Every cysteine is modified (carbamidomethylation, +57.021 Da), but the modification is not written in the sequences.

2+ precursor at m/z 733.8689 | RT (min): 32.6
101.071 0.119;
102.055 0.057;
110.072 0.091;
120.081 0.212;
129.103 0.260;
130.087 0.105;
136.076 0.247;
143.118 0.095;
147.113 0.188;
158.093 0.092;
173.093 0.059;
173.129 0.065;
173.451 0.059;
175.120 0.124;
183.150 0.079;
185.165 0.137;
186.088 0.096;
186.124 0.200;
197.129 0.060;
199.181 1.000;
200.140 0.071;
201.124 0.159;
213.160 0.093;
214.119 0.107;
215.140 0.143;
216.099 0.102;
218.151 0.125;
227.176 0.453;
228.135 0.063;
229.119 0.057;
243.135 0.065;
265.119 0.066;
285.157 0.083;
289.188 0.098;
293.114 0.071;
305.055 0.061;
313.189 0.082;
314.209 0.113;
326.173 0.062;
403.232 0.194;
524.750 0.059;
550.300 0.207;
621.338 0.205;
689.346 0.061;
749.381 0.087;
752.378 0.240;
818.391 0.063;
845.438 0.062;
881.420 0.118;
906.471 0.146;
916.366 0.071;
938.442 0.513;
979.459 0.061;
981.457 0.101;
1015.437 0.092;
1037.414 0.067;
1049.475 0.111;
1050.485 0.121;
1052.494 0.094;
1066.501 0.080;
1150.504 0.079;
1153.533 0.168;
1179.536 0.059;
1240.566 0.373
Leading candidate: ILSSQGEMAFNAAK (very high)
Modified residues: none | Formula: C63H103N17O21S | Calculated mass: 1465.7235 Da | Error: -0.2 ppm | Explained intensity: 64% | Bond coverage: 12 of 13 | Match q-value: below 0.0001 | Residues the ladder does not order: none
Labelled peaks: 101.071 is imm Q; 102.055 is imm E; 120.081 is imm F; 129.103 is y1-H2O; 130.087 is y1-NH3; 147.113 is y1; 158.093 is QG-CO internal; 186.088 is QG internal; 199.181 is a2; 200.140 is y2-H2O; 201.124 is y2-NH3; 216.099 is SQ internal; 218.151 is y2; 227.176 is b2; 289.188 is y3; 314.209 is b3; 403.232 is y4; 524.750 is y10-H2O^2; 550.300 is y5; 621.338 is y6; 752.378 is y7; 881.420 is y8; 938.442 is y9; 1049.475 is y10-NH3; 1050.485 is y10-NH3+i; 1066.501 is y10; 1153.533 is y11; 1240.566 is y12

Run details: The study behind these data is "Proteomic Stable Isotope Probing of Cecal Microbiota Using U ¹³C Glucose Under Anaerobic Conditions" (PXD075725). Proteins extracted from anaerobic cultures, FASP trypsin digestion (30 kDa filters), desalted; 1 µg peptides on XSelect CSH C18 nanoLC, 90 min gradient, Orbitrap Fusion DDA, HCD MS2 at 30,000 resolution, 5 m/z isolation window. Conditions of this sample: organism: mouse cecal microbiota; treatment: 100% U-13C glucose labelling; medium: deoxygenated M9 medium with 0.3 g/L sodium thioglycolate; setting: anaerobic incubation. Digested with trypsin. The instrument in this experiment was Orbitrap Fusion Lumos; ions were fragmented by HCD.